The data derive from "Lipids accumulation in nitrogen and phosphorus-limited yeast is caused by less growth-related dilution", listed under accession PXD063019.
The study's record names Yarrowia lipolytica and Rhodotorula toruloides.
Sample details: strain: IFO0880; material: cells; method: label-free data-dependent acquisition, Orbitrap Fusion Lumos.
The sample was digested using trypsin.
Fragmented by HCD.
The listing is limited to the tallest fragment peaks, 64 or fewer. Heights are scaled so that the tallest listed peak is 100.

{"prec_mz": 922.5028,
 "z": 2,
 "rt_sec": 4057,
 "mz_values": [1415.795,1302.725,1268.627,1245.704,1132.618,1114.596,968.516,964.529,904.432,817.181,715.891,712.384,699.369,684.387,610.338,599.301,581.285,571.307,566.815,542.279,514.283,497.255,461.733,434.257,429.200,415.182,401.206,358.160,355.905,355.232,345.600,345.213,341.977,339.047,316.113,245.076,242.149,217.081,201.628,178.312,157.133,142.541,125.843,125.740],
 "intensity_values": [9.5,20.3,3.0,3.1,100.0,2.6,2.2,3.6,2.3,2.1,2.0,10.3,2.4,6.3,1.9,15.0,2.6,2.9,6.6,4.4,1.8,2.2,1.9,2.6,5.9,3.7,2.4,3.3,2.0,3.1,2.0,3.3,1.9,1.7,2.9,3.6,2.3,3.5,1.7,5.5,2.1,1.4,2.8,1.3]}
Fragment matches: 157.13 = a2, 217.08 = internal N[Deamidated]E-CO, 245.08 = internal N[Deamidated]E, 358.16 = internal LN[Deamidated]E, 415.18 = internal N[Deamidated]EIG, 429.20 = b4, 434.26 = y4, 514.28 = a5, 542.28 = b5, 566.82 = y12²⁺, 571.31 = a6, 581.29 = b6-H2O, 599.30 = b6, 684.39 = a7, 712.38 = b7, 964.53 = y10, 1114.60 = y12-H2O, 1132.62 = y12, 1245.70 = y13, 1302.73 = y14, 1415.80 = y15
Sequence: ALN[Deamidated]EIGIPAATSTAVSTVK (fairly confident, 85%); none of these (doubtful, 15%)
Monoisotopic mass: 1842.9939 Da | Mass error: -1.5 ppm | Explained intensity: 80% | Bonds covered: 6 of 18 | Measured neutral mass: 1842.991 Da | Residues the ladder does not order: A1-E4, P8-A9, A10-V15, S16-K19